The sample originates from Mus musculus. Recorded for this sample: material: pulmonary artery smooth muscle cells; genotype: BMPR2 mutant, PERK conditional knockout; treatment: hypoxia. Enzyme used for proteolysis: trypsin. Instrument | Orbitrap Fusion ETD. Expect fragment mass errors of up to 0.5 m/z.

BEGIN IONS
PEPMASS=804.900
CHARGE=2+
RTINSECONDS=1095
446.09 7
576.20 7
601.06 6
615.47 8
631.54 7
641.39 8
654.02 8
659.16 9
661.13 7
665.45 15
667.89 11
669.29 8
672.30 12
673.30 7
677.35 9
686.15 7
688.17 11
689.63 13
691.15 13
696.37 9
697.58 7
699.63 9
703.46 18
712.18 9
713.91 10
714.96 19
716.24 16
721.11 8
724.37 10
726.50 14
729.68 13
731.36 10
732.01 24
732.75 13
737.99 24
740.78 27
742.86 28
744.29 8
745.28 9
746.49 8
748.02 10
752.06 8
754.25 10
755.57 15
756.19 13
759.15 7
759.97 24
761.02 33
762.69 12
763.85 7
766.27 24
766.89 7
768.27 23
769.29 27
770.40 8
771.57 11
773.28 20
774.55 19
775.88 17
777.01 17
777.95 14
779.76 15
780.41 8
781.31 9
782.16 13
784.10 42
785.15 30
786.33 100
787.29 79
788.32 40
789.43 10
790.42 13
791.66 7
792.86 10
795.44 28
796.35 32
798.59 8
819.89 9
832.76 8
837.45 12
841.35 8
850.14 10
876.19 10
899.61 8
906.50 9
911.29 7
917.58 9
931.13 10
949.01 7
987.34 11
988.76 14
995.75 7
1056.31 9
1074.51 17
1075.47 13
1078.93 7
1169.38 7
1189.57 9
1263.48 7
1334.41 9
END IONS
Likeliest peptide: KQYDSFTYKTEAK (highly likely)
Modifications: none | Chemical formula: C73H109N17O24 | Calculated monoisotopic mass: 1607.7831 Da | Intensity explained: 8% | From protein: Transmembrane emp24 domain-containing protein 3 (Tmed3, Q78IS1) | Order not shown by the fragments: K1-Y3, T7-Y8, K9-K13
Marked peaks: y5 at 576.20; b6 at 769.29; b6 M+1 at 770.40; prec-H2O 2+ at 796.35; y8 at 987.34; y9 at 1074.51; y9 M+1 at 1075.47; y10 at 1189.57